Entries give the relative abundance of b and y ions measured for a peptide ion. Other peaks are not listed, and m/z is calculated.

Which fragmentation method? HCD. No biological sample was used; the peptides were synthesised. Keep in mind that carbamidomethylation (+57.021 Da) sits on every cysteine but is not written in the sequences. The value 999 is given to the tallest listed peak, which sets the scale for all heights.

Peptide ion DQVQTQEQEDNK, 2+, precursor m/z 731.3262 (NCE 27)
147.113 30 y1
244.093 999 b2
261.156 100 y2
343.161 310 b3
376.183 90 y3
471.220 70 b4
505.225 110 y4
560.249 40 y9^2+
572.267 70 b5
609.784 110 y10^2+
633.284 100 y5
700.326 20 b6
762.326 170 y6
829.369 30 b7
890.385 160 y7
957.427 10 b8
991.433 509 y8
1086.470 20 b9
1119.491 440 y9
1218.560 260 y10

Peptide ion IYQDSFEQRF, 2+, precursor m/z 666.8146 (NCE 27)
166.086 10 y1
277.155 290 b2
322.187 80 y2
363.682 10 y5^2+
405.213 90 b3
450.246 190 y3
520.240 170 b4
528.741 160 y8^2+
579.289 220 y4
584.275 30 b9^2+
607.272 10 b5
610.273 170 y9^2+
726.357 200 y5
813.389 390 y6
928.416 829 y7
1056.474 999 y8
1219.538 220 y9

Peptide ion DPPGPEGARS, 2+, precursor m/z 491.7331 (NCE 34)
106.050 150 y1
213.087 230 b2
308.656 90 y6^2+
310.140 60 b3
337.167 20 y7^2+
367.161 50 b4
385.693 460 y8^2+
390.210 60 y4
434.220 370 y9^2+
519.252 30 y5
616.305 180 y6
673.326 310 y7
770.379 999 y8

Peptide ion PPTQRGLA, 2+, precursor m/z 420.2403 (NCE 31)
195.113 10 b2
371.714 370 y7^2+
375.716 10 b7^2+
416.262 10 y4
544.320 80 y5
645.368 270 y6
742.421 999 y7

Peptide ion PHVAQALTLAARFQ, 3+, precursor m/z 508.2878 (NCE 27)
147.076 140 y1
235.119 150 b2
267.145 70 b5^2+
294.145 60 y2
296.664 10 y5^2+
302.664 140 b6^2+
334.187 40 b3
353.206 60 y6^2+
359.206 60 b7^2+
403.730 30 y7^2+
405.224 40 b4
409.730 280 b8^2+
450.246 70 y3
466.272 30 b9^2+
501.790 20 b10^2+
521.283 500 y4
533.283 110 b5
537.309 10 b11^2+
592.320 999 y5
604.320 649 b6
615.359 40 b12^2+
688.893 30 b13^2+
705.404 420 y6
717.404 230 b7
806.452 500 y7
818.452 220 b8
919.536 20 y8
931.536 30 b9

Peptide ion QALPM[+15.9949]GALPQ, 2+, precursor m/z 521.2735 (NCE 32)
147.076 270 y1
200.103 40 b2
244.129 999 y2
313.187 80 b3
357.213 30 y3
557.275 10 b5
614.297 80 b6
685.334 120 b7
729.360 20 y7
798.418 70 b8

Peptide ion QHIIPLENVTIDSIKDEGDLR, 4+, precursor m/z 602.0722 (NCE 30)
175.119 70 y1
266.125 70 b2
288.203 589 y2
295.176 140 b5^2+
379.209 210 b3
416.240 50 b7^2+
416.712 20 y7^2+
460.251 80 y4
473.261 60 b8^2+
492.293 440 b4
516.770 90 y9^2+
522.795 20 b9^2+
574.283 240 y10^2+
589.346 90 b5
630.825 320 y11^2+
638.665 20 y17^3+
681.349 999 y12^2+
702.430 160 b6
704.321 150 y6
730.891 180 b13^2+
787.905 280 y14^2+
831.472 100 b7
832.416 200 y7
852.426 110 y15^2+
908.968 20 y16^2+
945.515 250 b8
1032.532 80 y9
1147.559 150 y10
1361.691 40 y12